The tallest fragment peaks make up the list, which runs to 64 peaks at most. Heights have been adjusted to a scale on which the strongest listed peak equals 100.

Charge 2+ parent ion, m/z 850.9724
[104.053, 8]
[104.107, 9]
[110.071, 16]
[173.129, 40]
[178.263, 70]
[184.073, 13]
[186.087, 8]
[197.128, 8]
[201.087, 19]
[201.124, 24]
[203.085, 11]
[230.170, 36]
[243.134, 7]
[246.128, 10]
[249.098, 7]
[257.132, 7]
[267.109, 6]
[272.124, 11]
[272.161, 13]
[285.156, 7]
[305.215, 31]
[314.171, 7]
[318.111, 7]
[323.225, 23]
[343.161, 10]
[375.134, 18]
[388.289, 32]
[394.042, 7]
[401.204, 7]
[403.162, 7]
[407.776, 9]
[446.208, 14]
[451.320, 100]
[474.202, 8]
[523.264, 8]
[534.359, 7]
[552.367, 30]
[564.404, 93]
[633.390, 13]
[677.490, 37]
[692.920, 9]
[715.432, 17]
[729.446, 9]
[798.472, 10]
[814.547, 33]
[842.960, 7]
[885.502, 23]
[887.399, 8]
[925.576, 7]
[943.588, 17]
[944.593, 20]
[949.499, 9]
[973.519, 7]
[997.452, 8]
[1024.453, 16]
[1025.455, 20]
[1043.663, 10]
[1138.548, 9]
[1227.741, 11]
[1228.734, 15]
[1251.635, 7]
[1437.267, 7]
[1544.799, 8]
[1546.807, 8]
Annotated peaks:
451.32,y1
564.40,y2
677.49,y3
814.55,y4
943.59,y5
1227.74,y8
203.09,b2
318.11,b3
375.13,b4
474.20,b5
887.40,b9
1024.45,b10
925.58,y5-18
446.21,a5
272.12,internal DGV
285.16,internal VAN
343.16,internal NVE
104.05,imm(M)
110.07,imm(H)
305.22,tag ion
944.59,y5 isotope
1025.46,b10 isotope
1228.73,y8 isotope
First choice: MADGVANVEHILK[TMTpro], 99%
Modifications: a TMTpro tag on K13
Molecular formula: C68[13C]7H126N18[15N]2O22S
Monoisotopic mass: 1699.9252 Da
Error: +3.0 ppm
Bonds covered: 9 of 12
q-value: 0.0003
Protein: Cytosolic 5'-nucleotidase 3A (Nt5c3a, Q9D020)
Residues whose order the peaks leave open: M1-A2, A6-V8

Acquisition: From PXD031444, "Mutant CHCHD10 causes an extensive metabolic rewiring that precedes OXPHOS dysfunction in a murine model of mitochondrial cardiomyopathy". The origin of the sample is Mus musculus. Conditions of this sample: material: heart. Digestion protease: trypsin. Acquired on Orbitrap Fusion Lumos with HCD.